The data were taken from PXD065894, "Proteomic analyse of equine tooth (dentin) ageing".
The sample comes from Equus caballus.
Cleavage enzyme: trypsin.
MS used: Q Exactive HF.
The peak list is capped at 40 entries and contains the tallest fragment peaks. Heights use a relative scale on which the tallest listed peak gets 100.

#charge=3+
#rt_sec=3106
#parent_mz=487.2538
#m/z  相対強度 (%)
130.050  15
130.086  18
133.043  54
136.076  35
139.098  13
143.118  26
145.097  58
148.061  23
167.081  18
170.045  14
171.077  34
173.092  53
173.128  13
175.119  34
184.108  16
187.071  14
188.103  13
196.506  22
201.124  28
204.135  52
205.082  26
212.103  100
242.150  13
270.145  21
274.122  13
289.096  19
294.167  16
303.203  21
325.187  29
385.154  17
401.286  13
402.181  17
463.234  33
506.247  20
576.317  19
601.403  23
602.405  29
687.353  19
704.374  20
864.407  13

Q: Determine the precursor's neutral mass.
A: A neutral mass of 1458.740 Da follows from (m/z − 1.00728) × 3.

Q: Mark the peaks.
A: {"y2 +GK": 204.135, "y3 +V": 303.203, "y4 +C(cam)": 463.234, "y5 +L": 576.317, "y6 +Q": 704.374, "y7 +C(cam)": 864.407, "b2 +TA": 173.092, "y1-NH3": 130.086, "y6-NH3": 687.353, "a2": 145.097, "int(PNL)": 325.187, "int(LC(cam)Q)": 402.181, "imm(C(cam))": 133.043}

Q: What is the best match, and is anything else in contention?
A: TAVPNLC(cam)QLC(cam)VGK (prob. 99%)

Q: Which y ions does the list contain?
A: y2, y3, y4, y5, y6 and y7.